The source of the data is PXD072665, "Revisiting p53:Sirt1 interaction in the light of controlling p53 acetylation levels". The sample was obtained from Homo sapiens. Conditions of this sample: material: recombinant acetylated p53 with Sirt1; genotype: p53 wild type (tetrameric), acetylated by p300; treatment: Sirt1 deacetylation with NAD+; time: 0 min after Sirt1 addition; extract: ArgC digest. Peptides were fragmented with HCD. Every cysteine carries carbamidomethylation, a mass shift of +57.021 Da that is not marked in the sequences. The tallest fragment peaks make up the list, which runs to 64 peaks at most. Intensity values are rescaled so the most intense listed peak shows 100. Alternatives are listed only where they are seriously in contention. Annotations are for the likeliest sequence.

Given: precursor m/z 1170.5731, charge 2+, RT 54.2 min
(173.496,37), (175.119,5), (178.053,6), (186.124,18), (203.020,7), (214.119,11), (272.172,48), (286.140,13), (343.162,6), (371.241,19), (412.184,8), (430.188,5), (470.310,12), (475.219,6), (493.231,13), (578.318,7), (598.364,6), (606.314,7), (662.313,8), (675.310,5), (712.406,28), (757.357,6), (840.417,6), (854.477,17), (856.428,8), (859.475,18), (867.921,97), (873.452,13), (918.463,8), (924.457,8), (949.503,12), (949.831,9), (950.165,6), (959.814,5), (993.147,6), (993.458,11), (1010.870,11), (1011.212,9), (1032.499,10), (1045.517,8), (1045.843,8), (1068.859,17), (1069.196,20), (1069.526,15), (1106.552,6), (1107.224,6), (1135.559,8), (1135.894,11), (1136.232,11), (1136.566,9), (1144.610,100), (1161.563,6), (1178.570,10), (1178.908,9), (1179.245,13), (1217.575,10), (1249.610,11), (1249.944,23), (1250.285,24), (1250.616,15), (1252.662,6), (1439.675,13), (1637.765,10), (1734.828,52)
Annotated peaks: 175.119 y1, 662.313 y6, 1439.675 y13, 1637.765 y15, 1734.828 y16, 867.921 y16^2, 924.457 y17^2, 1032.499 y19^2, 493.231 b4, 606.314 b5, 475.219 b4-H2O, 578.318 a5, 1161.563 prec-H2O^2
Sequence: YLSELPPTPLHVSEDSSSPER
Estimated confidence: high, 90%
PTMs: none
Monoisotopic mass: 2339.1281 Da
Explained intensity: 25%
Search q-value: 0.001
Protein: NAD-dependent protein deacetylase sirtuin-1 (SIRT1, Q96EB6)
Species: Homo sapiens
Peptide ends: one end was not made by the enzyme
Order taken from the database: Y1-L2, S3-E4, P7-T8, P9-D15, S16-E20